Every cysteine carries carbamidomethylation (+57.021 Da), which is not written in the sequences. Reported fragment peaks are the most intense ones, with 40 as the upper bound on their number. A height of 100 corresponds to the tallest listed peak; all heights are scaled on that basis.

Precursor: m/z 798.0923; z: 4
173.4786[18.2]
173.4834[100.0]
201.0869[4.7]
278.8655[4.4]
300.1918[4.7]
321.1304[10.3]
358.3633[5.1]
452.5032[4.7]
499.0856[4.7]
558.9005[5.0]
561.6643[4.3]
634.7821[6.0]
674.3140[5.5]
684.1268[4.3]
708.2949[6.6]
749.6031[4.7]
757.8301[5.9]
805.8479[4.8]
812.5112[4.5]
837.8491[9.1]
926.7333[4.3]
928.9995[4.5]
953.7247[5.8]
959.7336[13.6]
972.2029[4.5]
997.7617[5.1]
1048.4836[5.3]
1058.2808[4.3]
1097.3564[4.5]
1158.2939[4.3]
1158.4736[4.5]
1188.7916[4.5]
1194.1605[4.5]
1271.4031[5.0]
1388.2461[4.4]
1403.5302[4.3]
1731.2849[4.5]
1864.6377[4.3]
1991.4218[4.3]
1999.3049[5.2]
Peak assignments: 201.0869 (b2) | 558.9005 (y15+++) | 634.7821 (y12++) | 674.3140 (y6) | 708.2949 (y13++) | 757.8301 (y14++) | 805.8479 (y15-CH4SO++) | 837.8491 (y15++)
Suggested sequence: EAIDEEMERDPTVCVM(+15.99)GEDVGHYGGSYK
Confidence in the match: 0.60
Next best: -

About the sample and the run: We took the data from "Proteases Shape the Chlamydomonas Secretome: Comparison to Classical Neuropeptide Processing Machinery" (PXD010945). The sample comes from Chlamydomonas reinhardtii. Sample conditions: material: soluble secretome of mating gametes; extract: SDS-PAGE gel slice, tryptic digest. Digestion enzyme: trypsin. Acquisition: HCD on Orbitrap Fusion.